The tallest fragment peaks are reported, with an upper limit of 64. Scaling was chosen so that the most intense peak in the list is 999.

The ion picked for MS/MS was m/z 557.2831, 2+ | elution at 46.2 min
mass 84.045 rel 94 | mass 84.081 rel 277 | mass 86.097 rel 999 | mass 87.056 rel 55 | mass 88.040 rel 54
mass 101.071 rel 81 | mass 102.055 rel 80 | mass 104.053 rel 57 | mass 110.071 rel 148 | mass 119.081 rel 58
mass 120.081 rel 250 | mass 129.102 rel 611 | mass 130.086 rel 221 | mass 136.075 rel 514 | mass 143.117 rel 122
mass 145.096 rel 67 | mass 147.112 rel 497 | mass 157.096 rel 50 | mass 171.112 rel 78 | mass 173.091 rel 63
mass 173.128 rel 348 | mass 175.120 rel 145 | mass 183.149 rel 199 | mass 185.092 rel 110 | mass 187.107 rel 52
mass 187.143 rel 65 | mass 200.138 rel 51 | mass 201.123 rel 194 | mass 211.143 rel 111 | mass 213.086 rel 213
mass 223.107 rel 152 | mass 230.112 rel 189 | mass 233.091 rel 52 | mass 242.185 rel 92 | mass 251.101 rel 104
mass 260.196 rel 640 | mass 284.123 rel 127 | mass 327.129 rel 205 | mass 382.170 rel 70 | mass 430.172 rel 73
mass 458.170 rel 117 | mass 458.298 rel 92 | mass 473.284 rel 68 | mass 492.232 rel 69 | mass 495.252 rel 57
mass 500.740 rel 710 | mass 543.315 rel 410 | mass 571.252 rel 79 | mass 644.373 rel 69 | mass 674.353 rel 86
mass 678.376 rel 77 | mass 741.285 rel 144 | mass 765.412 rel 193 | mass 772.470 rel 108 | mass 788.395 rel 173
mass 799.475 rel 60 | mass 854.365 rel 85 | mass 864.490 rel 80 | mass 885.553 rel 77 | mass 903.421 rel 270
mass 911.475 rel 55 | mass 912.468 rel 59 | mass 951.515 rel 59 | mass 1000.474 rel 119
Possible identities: {"LPDNMPADLK": 0.99}
Modifications: none
Elemental formula: C48H80N12O16S
Calculated monoisotopic mass: 1112.5536 Da
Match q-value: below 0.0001
Neutral mass: 1112.552 Da
Order not fixed by the main ion series: P6-D8
Labelled peaks:
84.08,imm(K-NH3)
86.10,imm(L/I)
87.06,imm(N)
88.04,imm(D)
104.05,imm(M)
129.10,y1-H2O
130.09,y1-NH3
147.11,y1
183.15,a2
185.09,PD-CO internal
211.14,b2
213.09,PD internal
242.19,y2-H2O
260.20,y2
284.12,PAD internal
327.13,PDN internal
458.17,PDNM internal
492.23,y9-NH3++
500.74,y9++
543.32,y5
571.25,b5
674.35,y6
788.40,y7
854.37,b8
903.42,y8
1000.47,y9

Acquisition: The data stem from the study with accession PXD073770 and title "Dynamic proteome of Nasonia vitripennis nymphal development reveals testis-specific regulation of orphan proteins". Sample source (organism): Nasonia vitripennis. Proteolysis: trypsin. Data acquired on Q Exactive HF.